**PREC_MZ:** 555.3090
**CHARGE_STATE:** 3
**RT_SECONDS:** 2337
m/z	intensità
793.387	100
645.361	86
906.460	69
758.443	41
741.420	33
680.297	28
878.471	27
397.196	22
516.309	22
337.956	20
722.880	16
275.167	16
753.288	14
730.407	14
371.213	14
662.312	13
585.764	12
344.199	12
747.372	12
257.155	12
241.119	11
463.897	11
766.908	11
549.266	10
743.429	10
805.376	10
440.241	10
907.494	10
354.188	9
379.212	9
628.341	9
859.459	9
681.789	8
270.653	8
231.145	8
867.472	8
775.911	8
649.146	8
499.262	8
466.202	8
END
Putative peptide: IVDHVNDLLEQIQK
Estimated confidence: probable, 90%
Elemental formula: C73H122N20O24
Monoisotopic mass: 1662.8941 Da
Share of listed intensity explained: 61%
Bond coverage: 6 of 13
Source protein: Proline--tRNA ligase (proS, A5FA31)
Protein positions: 392-405
Taxon: Flavobacterium johnsoniae
Order taken from the database: V2-D7, Q11-I12, Q13-K14
Peak identities: 275.167 y2, 371.213 y6-17(2+), 397.196 b7(2+), 466.202 int DHVN, 516.309 y4, 628.341 y5-17, 645.361 y5, 741.420 y6-17, 758.443 y6, 766.908 y13-18(2+), 775.911 y13(2+), 793.387 b7, 878.471 a8, 906.460 b8

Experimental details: The material is from Flavobacterium johnsoniae. Digested with trypsin. Tandem mass spectra were obtained on timsTOF Pro.